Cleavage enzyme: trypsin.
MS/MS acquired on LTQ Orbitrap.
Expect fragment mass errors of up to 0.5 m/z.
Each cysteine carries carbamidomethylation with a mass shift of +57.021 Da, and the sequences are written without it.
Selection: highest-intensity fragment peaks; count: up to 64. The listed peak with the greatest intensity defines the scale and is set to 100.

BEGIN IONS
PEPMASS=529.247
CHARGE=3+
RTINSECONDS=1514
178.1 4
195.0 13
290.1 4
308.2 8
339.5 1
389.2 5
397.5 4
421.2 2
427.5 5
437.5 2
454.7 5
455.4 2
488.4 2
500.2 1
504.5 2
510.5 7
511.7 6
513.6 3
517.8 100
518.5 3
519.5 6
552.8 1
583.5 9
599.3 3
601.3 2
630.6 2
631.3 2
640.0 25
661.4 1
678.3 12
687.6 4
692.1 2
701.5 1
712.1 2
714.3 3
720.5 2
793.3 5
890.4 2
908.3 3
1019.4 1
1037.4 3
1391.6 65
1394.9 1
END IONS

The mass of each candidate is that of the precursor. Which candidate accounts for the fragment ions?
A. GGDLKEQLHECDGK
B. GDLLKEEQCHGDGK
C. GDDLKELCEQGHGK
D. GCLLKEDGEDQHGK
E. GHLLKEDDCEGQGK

Answer E: GHLLKEDDCEGQGK. b and y ions matched: 3 for A, 3 for B, 2 for C, 4 for D and 19 for E.

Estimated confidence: 0.99
Ion assignments: 1391.6 = y(12); 640.0 = y(11)++; 195.0 = b(2); 678.3 = y(6); 583.5 = y(10)++; 308.2 = b(3); 519.5 = y(9)++; 793.3 = y(7); 389.2 = y(4); 290.1 = b(3)-H2O; 1037.4 = y(9); 599.3 = b(10)++; 720.5 = b(13)++; 890.4 = b(8)-H2O; 421.2 = b(4)